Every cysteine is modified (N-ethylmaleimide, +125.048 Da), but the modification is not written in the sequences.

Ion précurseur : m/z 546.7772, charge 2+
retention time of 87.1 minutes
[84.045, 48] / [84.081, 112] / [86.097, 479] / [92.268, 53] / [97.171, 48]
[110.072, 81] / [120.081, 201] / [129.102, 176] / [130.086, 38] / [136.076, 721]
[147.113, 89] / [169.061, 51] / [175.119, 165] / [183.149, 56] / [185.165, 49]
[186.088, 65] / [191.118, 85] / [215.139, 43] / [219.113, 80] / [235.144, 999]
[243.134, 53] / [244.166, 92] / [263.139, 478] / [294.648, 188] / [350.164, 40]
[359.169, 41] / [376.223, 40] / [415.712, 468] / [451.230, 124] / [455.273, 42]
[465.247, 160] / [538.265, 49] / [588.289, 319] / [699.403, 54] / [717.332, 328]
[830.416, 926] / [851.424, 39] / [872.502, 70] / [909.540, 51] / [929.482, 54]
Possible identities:
- YVLEHFER	almost certain, 99%
PTMs: none
Molecular formula: C51H73N13O14
Backbone bonds with an ion: 6 of 7
Observed mass: 1091.540 Da
Order taken from the database: F6-E7
Ions assigned: y1 175.119 | y3 451.230 | y4 588.289 | y4 2+ 294.648 | y5 717.332 | y5 2+ 359.169 | y6 830.416 | y6 2+ 415.712 | y7 929.482 | y7 2+ 465.247 | b2 263.139 | b3 376.223 | y5-H2O 2+ 350.164 | a2 235.144 | p-NH3 2+ 538.265 | int(LE-CO) 215.139 | int(LE) 243.134 | immonium E-H2O 84.045 | immonium L/I 86.097 | immonium H 110.072 | immonium F 120.081 | immonium Y 136.076

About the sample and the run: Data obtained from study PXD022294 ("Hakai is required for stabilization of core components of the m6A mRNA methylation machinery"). The analysed material came from Drosophila melanogaster. The sample: strain: S2R+; material: cells; genotype: control knockdown (lacZ dsRNA). The enzyme used for digestion was trypsin. The peptide ions were fragmented by HCD; the mass spectrometer was Q Exactive Plus.